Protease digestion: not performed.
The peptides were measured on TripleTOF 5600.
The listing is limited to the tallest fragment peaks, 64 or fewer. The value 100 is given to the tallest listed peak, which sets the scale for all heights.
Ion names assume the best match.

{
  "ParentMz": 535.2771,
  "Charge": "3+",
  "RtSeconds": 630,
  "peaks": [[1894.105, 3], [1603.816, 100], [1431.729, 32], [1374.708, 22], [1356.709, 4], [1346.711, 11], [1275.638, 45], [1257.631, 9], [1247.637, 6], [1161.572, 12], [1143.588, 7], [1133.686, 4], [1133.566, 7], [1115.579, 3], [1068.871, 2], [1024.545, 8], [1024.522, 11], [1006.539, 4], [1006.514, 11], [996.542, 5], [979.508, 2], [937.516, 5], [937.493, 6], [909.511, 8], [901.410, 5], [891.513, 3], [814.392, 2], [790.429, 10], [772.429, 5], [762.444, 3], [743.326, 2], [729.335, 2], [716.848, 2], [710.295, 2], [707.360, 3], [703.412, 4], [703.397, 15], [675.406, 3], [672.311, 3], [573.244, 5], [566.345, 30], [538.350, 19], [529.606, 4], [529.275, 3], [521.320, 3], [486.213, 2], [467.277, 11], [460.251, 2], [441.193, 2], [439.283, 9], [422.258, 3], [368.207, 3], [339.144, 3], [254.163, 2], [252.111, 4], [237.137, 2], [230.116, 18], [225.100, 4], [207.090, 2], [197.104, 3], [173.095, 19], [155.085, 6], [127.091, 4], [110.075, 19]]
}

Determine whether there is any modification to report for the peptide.
Modifications to report: none.

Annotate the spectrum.
y2+: 173.095
y3+: 230.116
y8+: 814.392
y9+: 901.410
b2+: 254.163
b4+: 368.207
b5+: 467.277
b6+: 566.345
b7+: 703.397
b8+: 790.429
b9+: 937.493
b10+: 1024.522
b11+: 1161.572
b12+: 1275.638
b13+: 1374.708
b14+: 1431.729
b2-NH3+: 237.137
b8-H2O+: 772.429
b9-H2O++: 460.251
b10-H2O+: 1006.514
b11-H2O+: 1143.588
b12-H2O+: 1257.631
b13-H2O+: 1356.709
b14-H2O++: 707.360
a6+: 538.350
a7+: 675.406
a8+: 762.444
a9+: 909.511
a10+: 996.542
a12+: 1247.637
a13+: 1346.711
prec-H2O+++: 529.275
prec-NH3+++: 529.606
prec+: 1603.816
int HS-CO: 197.104
int HS-H2O: 207.090
int HS: 225.100
int HN: 252.111
int SHN: 339.144
int FSHN: 486.213

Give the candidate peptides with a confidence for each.
RPGGVVHSFSHNVGPG
Probability: 0.99